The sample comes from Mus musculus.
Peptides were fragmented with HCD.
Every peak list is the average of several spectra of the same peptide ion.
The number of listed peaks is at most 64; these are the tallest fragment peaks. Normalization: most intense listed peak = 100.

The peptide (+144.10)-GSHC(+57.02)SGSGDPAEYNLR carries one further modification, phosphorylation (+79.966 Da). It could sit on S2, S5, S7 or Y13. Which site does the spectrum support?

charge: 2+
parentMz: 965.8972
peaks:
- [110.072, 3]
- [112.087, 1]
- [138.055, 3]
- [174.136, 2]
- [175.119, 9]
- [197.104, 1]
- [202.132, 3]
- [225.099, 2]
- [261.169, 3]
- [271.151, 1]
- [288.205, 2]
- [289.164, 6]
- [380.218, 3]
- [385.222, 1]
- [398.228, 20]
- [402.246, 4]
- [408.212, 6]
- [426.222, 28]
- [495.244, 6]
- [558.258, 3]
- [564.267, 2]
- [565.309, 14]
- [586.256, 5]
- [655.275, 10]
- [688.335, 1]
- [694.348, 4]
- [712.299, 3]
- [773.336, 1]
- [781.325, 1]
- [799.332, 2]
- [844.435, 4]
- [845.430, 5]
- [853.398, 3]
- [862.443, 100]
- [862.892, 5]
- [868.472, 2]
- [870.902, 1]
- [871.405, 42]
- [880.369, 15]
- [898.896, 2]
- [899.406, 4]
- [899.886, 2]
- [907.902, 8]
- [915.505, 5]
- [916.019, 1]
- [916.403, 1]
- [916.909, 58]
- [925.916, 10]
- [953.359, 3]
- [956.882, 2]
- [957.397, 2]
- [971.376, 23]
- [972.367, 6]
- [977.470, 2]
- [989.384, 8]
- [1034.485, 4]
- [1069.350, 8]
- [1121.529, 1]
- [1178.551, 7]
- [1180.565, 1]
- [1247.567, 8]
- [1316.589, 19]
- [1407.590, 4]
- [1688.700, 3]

The ions y10 at 1121.529 and y11 at 1178.551 fit S5 and not S7. What is seen for b2 at 289.164, b3 at 426.222 and b4 at 586.256 fits S5 and does not fit S2. A modification at S5 accounts for y4 at 565.309, y7 at 862.443 and b9 at 1069.350, whereas one at Y13 does not. Localized to S5: (+144.10)-GSHC(+57.02)S(+79.97)GSGDPAEYNLR.

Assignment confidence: very strong
Peaks accounted for:
110.072	immonium H
112.087	immonium R-NH3
174.136	a1
175.119	y1
197.104	internal SH-CO
202.132	b1
225.099	internal SH
261.169	a2
271.151	b2-H2O
288.205	y2
289.164	b2
385.222	y3-NH3
398.228	a3
402.246	y3
408.212	b3-H2O
426.222	b3
558.258	a4
565.309	y4
586.256	b4
655.275	b5-H3PO4
688.335	internal PAEYNL
694.348	y5
712.299	b6-H3PO4
799.332	b7-H3PO4
844.435	y7-H2O
845.430	y7-NH3
862.443	y7
916.909	prec-H3PO4++
956.882	prec-H2O++
957.397	prec-NH3++
971.376	b9-H3PO4
972.367	b9-H3PO4 13C
977.470	y8
1034.485	y9
1069.350	b9
1121.529	y10
1178.551	y11
1247.567	y12-H3PO4
1407.590	y13-H3PO4